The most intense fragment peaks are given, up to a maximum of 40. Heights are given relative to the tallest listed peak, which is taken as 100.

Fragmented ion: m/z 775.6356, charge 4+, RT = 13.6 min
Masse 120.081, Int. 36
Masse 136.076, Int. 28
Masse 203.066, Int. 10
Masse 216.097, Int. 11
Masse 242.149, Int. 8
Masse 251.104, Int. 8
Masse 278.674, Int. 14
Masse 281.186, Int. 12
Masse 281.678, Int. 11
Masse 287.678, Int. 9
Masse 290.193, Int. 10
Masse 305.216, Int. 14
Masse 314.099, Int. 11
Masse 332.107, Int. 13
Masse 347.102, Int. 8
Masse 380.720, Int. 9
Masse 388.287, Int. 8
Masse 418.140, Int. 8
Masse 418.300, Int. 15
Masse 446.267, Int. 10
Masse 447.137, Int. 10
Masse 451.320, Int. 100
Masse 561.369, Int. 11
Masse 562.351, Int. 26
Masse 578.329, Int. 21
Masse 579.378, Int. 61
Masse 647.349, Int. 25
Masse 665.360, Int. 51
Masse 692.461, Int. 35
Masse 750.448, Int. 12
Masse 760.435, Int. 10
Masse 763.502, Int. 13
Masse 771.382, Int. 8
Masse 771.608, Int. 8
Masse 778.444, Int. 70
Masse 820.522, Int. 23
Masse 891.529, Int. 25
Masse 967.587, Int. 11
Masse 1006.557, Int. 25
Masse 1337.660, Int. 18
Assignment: [TMTpro]-LC[Carbamidomethyl]SLLDSEDYNTC[Carbamidomethyl]EGAFGALQK[TMTpro] 99%
Explained intensity: 90%; Precursor neutral mass: 3098.513 Da
Annotation:
Masse 120.081, Int. 36 F immonium
Masse 136.076, Int. 28 Y immonium
Masse 203.066, Int. 10 internal DS
Masse 216.097, Int. 11 internal NT
Masse 242.149, Int. 8 internal LQ
Masse 251.104, Int. 8 ?
Masse 278.674, Int. 14 ?
Masse 281.186, Int. 12 ?
Masse 281.678, Int. 11 y(2)-NH3(2+)
Masse 287.678, Int. 9 ?
Masse 290.193, Int. 10 y(2)(2+)
Masse 305.216, Int. 14 cleaved tag
Masse 314.099, Int. 11 internal DSE-H2O
Masse 332.107, Int. 13 internal DSE
Masse 347.102, Int. 8 internal C[Carbamidomethyl]EG
Masse 380.720, Int. 9 ?
Masse 388.287, Int. 8 ?
Masse 418.140, Int. 8 internal C[Carbamidomethyl]EGA
Masse 418.300, Int. 15 b(1)
Masse 446.267, Int. 10 ?
Masse 447.137, Int. 10 internal DSED
Masse 451.320, Int. 100 y(1)
Masse 561.369, Int. 11 y(2)-H2O
Masse 562.351, Int. 26 y(2)-NH3
Masse 578.329, Int. 21 b(2)
Masse 579.378, Int. 61 y(2)
Masse 647.349, Int. 25 b(3)-H2O
Masse 665.360, Int. 51 b(3)
Masse 692.461, Int. 35 y(3)
Masse 750.448, Int. 12 a(4)
Masse 760.435, Int. 10 b(4)-H2O
Masse 763.502, Int. 13 y(4)
Masse 771.382, Int. 8 parent-NH3(4+)
Masse 771.608, Int. 8 ?
Masse 778.444, Int. 70 b(4)
Masse 820.522, Int. 23 y(5)
Masse 891.529, Int. 25 b(5)
Masse 967.587, Int. 11 y(6)
Masse 1006.557, Int. 25 b(6)
Masse 1337.660, Int. 18 b(9)

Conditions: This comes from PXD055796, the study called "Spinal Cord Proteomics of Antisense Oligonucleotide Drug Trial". The sample comes from Homo sapiens. Sample conditions: run type: fraction series; material: spinal cord tissue; extract: high-pH reversed-phase peptide fraction; fraction: 86. The digest was prepared with trypsin. The peptide ions were fragmented by HCD; the mass spectrometer was Orbitrap Astral.